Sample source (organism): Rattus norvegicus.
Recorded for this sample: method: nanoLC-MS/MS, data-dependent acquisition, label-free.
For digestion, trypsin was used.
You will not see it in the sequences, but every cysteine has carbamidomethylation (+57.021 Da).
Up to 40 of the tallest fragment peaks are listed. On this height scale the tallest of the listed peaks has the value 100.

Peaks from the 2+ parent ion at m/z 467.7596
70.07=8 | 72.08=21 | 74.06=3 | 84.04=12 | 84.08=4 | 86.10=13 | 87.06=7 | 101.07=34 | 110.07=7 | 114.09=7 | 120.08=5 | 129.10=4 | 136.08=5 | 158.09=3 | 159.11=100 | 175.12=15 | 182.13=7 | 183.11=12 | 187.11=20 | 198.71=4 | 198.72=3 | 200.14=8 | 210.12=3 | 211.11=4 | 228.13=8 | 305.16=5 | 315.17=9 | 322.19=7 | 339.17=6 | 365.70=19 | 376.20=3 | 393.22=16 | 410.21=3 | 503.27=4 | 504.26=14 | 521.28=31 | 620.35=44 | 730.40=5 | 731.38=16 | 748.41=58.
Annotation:
175.12 y1
322.19 y2
393.22 y3
521.28 y4
620.35 y5
748.41 y6
187.11 b2
315.17 b3
158.09 y1-NH3
305.16 y2-NH3
376.20 y3-NH3
503.27 y4-H2O
504.26 y4-NH3
731.38 y6-NH3
159.11 a2
200.14 internal-VQ-CO
228.13 internal-VQ
72.08 Imm-V
84.04 Imm-Q-NH3
101.07 Imm-Q
120.08 Imm-F
Putative peptide: SVQVQAFR
ID confidence: secure, 99%
Close rivals: none
Modifications: none
Elemental formula: C41H67N13O12
Calculated monoisotopic mass: 933.5032 Da
Precursor error: +1.5 ppm
Explained intensity: 78%
Backbone bonds with an ion: 6 of 7
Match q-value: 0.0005
Observed mass: 933.505 Da
Termini: one end was not made by the enzyme
Residues whose order the peaks leave open: S1-V2